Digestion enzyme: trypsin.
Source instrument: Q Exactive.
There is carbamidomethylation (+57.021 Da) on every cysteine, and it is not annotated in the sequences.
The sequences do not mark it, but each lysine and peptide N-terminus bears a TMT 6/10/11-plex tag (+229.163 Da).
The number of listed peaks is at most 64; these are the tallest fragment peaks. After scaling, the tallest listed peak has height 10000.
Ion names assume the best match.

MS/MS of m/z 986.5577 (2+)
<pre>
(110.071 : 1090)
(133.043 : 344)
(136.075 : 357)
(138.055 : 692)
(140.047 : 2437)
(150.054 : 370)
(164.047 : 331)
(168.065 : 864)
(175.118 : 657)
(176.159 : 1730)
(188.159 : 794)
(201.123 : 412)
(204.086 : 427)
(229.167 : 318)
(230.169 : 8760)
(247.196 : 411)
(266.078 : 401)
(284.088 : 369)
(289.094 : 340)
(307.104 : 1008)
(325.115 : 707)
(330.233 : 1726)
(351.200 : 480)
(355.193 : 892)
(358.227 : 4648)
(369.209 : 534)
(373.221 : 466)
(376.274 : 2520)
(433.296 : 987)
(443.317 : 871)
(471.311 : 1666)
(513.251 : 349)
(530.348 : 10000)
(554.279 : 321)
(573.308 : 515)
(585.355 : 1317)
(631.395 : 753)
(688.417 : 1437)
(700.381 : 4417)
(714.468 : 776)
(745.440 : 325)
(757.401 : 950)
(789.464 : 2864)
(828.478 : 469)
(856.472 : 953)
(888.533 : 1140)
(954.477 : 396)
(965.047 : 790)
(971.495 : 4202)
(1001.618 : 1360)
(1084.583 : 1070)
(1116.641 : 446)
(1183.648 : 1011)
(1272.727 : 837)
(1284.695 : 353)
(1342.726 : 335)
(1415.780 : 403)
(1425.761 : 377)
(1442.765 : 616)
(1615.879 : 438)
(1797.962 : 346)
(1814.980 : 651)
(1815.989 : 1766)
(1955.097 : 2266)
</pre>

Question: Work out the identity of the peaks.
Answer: 201.123 (int. VT); 230.169 (cleaved tag); 330.233 (a(1)); 358.227 (b(1)); 376.274 (y(1)); 433.296 (y(2)); 443.317 (a(2)); 471.311 (b(2)); 530.348 (y(3)); 585.355 (b(3)); 631.395 (y(4)); 688.417 (y(5)); 700.381 (b(4)); 757.401 (b(5)); 789.464 (y(6)); 828.478 (a(6)); 856.472 (b(6)); 888.533 (y(7)); 954.477 (b(7)-NH3); 971.495 (b(7)); 1001.618 (y(8)); 1084.583 (b(8)); 1116.641 (y(9)); 1183.648 (b(9)); 1272.727 (y(11)); 1284.695 (b(10)); 1442.765 (b(12))

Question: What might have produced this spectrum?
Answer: QLNDGVDIVTGTPGK
Posterior probability: 99%

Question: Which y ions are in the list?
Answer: y1, y2, y3, y4, y5, y6, y7, y8, y9 and y11.